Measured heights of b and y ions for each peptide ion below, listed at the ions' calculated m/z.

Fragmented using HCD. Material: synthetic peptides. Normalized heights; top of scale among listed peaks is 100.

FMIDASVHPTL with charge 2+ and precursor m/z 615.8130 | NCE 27
-----
132.102   3 (y1)
233.150   2 (y2)
279.116   64 (b2)
330.202   11 (y3)
392.200   6 (b3)
467.261   15 (y4)
476.759   5 (y9 2+)
507.227   4 (b4)
542.279   4 (y10 2+)
566.330   4 (y5)
653.362   13 (y6)
724.399   23 (y7)
839.426   65 (y8)
901.424   3 (b8)
952.510   100 (y9)
1083.550   11 (y10)
-----

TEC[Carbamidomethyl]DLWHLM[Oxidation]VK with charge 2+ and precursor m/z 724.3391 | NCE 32
-----
147.113   71 (y1)
231.098   100 (b2)
246.181   52 (y2)
393.217   51 (y3)
506.155   45 (b4)
506.301   32 (y4)
609.294   77 (y9 2+)
643.360   69 (y5)
673.815   19 (y10 2+)
829.439   61 (y6)
1057.550   30 (y8)
1202.497   18 (b9)
1217.581   51 (y9)
-----

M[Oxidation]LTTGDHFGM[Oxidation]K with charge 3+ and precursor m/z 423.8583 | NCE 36
-----
147.113   100 (y1)
261.127   36 (b2)
294.148   19 (y2)
318.152   48 (y5 2+)
351.170   74 (y3)
375.666   10 (y6 2+)
404.176   31 (y7 2+)
454.700   21 (y8 2+)
498.238   99 (y4)
505.224   9 (y9 2+)
635.297   54 (y5)
750.324   17 (y6)
807.345   37 (y7)
908.393   12 (y8)
-----

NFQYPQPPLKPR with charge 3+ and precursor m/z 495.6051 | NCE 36
-----
175.119   4 (y1)
262.119   6 (b2)
272.172   8 (y2)
305.705   10 (y5 2+)
354.232   49 (y6 2+)
390.177   9 (b3)
400.267   4 (y3)
466.787   10 (y8 2+)
513.351   4 (y4)
548.319   5 (y9 2+)
553.241   1 (b4)
610.404   27 (y5)
707.456   100 (y6)
835.515   7 (y7)
932.568   29 (y8)
-----

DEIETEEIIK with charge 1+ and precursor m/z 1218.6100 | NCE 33
-----
147.113   20 (y1)
245.077   74 (b2)
260.197   28 (y2)
358.161   69 (b3)
373.281   38 (y3)
487.203   77 (b4)
502.324   46 (y4)
588.251   44 (b5)
631.366   23 (y5)
717.294   58 (b6)
732.414   34 (y6)
846.336   100 (b7)
861.456   17 (y7)
959.420   21 (b8)
974.540   8 (y8)
1072.505   2 (b9)
1103.583   7 (y9)
-----

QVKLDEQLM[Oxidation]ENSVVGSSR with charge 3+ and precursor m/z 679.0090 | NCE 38
-----
175.119   23 (y1)
228.134   9 (b2)
262.151   6 (y2)
349.183   10 (y3)
356.229   1 (b3)
403.212   1 (y8 2+)
406.204   75 (y4)
421.224   6 (b7 2+)
469.313   3 (b4)
477.766   1 (b8 2+)
505.273   100 (y5)
584.340   4 (b5)
604.341   40 (y6)
691.373   50 (y7)
713.383   12 (b6)
805.416   44 (y8)
841.441   12 (b7)
887.438   8 (b16 2+)
904.446   1 (y16 2+)
934.459   45 (y9)
954.525   4 (b8)
1081.494   6 (y10)
-----

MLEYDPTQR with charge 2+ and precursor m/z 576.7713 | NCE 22
-----
175.119   3 (y1)
245.132   85 (b2)
251.143   4 (y4 2+)
303.178   2 (y2)
308.656   2 (y5 2+)
374.174   49 (b3)
390.188   1 (y6 2+)
404.225   2 (y3)
454.709   9 (y7 2+)
501.278   62 (y4)
511.251   17 (y8 2+)
537.238   9 (b4)
616.305   38 (y5)
652.265   16 (b5)
779.368   63 (y6)
850.365   1 (b7)
908.411   100 (y7)
978.424   1 (b8)
1021.495   13 (y8)
-----

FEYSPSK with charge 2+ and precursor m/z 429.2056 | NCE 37
-----
147.113   33 (y1)
234.145   39 (y2)
277.118   13 (b2)
331.198   100 (y3)
418.230   28 (y4)
581.293   10 (y5)
710.336   6 (y6)
-----

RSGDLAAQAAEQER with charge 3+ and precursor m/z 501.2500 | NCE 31
-----
175.119   10 (y1)
300.659   11 (b6 2+)
301.162   3 (b3)
304.162   5 (y2)
316.654   2 (y5 2+)
336.177   17 (b7 2+)
352.172   1 (y6 2+)
400.206   4 (b8 2+)
416.189   25 (b4)
432.220   17 (y3)
435.725   5 (b9 2+)
529.273   42 (b5)
561.263   29 (y4)
600.310   100 (b6)
632.300   62 (y5)
671.347   43 (b7)
703.337   69 (y6)
799.406   19 (b8)
831.396   19 (y7)
870.443   4 (b9)
902.433   7 (y8)
941.480   1 (b10)
-----

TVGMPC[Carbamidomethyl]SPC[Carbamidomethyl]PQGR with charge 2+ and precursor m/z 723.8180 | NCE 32
-----
201.123   15 (b2)
232.140   4 (y2)
258.145   59 (b3)
389.185   4 (b4)
457.252   10 (y4)
481.203   3 (y8 2+)
529.729   46 (y9 2+)
617.282   2 (y5)
714.335   30 (y6)
801.367   22 (y7)
961.398   13 (y8)
1058.451   100 (y9)
1246.513   23 (y11)
-----

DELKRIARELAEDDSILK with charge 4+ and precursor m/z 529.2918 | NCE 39
-----
147.113   100 (y1)
187.144   4 (y3 2+)
245.077   21 (b2)
260.197   55 (y2)
371.212   6 (b9 3+)
373.281   8 (y3)
432.586   5 (b11 3+)
460.313   11 (y4)
475.600   6 (b12 3+)
491.793   6 (b8 2+)
513.942   4 (b13 3+)
552.285   21 (b14 3+)
556.315   10 (b9 2+)
575.340   7 (y5)
581.295   4 (b15 3+)
586.335   12 (y15 3+)
612.857   9 (b10 2+)
624.030   37 (y16 3+)
648.375   21 (b11 2+)
667.044   26 (y17 3+)
690.367   9 (y6)
712.896   20 (b12 2+)
770.410   25 (b13 2+)
819.409   15 (y7)
827.923   58 (b14 2+)
871.439   32 (b15 2+)
927.981   6 (b16 2+)
-----

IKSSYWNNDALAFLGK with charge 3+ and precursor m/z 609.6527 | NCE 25
-----
147.113   2 (y1)
204.134   23 (y2)
242.186   15 (b2)
317.218   19 (y3)
324.708   8 (y6 2+)
329.218   1 (b3)
360.226   1 (y7 2+)
383.200   8 (b6 2+)
416.250   2 (b4)
440.222   7 (b7 2+)
464.287   35 (y4)
474.761   2 (y9 2+)
497.243   9 (b8 2+)
531.783   6 (y10 2+)
535.324   100 (y5)
554.757   36 (b9 2+)
579.314   13 (b5)
590.275   11 (b10 2+)
624.822   13 (y11 2+)
648.408   86 (y6)
706.354   5 (y12 2+)
719.445   68 (y7)
765.393   20 (b6)
834.472   35 (y8)
857.433   12 (y15 2+)
879.436   13 (b7)
948.515   23 (y9)
993.479   6 (b8)
1062.558   11 (y10)
1108.506   3 (b9)
1179.543   12 (b10)
-----

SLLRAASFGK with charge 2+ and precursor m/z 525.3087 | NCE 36
-----
147.113   67 (y1)
201.123   24 (b2)
204.134   100 (y2)
351.203   20 (y3)
425.251   5 (y8 2+)
438.235   12 (y4)
470.309   16 (b4)
481.793   4 (y9 2+)
509.272   3 (y5)
541.346   3 (b5)
580.309   4 (y6)
612.383   24 (b6)
699.415   84 (b7)
736.410   17 (y7)
846.483   48 (b8)
849.494   39 (y8)
903.505   54 (b9)
-----

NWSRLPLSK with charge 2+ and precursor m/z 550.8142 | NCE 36
-----
147.113   54 (y1)
234.145   69 (y2)
301.130   8 (b2)
329.177   8 (b5 2+)
377.703   6 (b6 2+)
444.282   24 (y4)
493.793   18 (y8 2+)
544.263   26 (b4)
657.347   48 (b5)
713.467   6 (y6)
754.399   5 (b6)
800.499   100 (y7)
867.484   64 (b7)
954.516   26 (b8)
986.578   6 (y8)
-----